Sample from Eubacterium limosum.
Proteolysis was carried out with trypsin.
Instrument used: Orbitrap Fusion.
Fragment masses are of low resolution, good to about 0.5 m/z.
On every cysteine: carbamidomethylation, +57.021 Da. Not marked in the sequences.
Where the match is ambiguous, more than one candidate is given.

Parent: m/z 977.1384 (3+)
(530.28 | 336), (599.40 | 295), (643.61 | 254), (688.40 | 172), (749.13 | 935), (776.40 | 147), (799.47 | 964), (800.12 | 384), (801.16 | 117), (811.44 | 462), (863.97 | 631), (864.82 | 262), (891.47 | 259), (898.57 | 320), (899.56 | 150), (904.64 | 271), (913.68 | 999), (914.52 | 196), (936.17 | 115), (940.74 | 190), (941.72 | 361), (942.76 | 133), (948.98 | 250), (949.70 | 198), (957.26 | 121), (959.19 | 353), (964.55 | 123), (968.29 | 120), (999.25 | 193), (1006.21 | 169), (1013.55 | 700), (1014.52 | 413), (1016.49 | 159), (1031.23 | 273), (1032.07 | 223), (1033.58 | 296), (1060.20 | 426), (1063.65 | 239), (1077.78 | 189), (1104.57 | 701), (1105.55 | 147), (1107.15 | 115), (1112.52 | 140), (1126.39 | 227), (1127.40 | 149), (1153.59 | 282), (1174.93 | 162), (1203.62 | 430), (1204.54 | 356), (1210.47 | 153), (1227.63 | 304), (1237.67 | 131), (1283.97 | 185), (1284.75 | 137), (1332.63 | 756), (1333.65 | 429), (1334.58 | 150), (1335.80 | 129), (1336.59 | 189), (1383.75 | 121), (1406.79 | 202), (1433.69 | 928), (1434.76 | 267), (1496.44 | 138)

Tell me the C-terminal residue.
Lysine (K).

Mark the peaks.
{"y5": 599.40, "y13^2": 749.13, "b6": 776.40, "y14^2": 799.47, "y7": 811.44, "y15^2": 863.97, "y8": 898.57, "y8 iso1": 899.56, "y16-18^2 or b7": 904.64, "y16^2": 913.68, "y17^2": 948.98, "b16^2": 959.19, "y9": 1013.55, "y9 iso1": 1014.52, "b17^2 or b8-17": 1016.49, "b8": 1033.58, "b18^2": 1060.20, "y19^2": 1077.78, "b9": 1104.57, "b9 iso1": 1105.55, "b10": 1203.62, "b10 iso1": 1204.54, "b11": 1332.63, "b11 iso1": 1333.65, "b12": 1433.69, "b12 iso1": 1434.76}

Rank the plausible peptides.
1) WMMDIVQEAVETPLCIDSPDPEILK (99%)

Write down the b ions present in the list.
b6, b8, b9, b10, b11, b12, b16 and b18.

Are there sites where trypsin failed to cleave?
None present.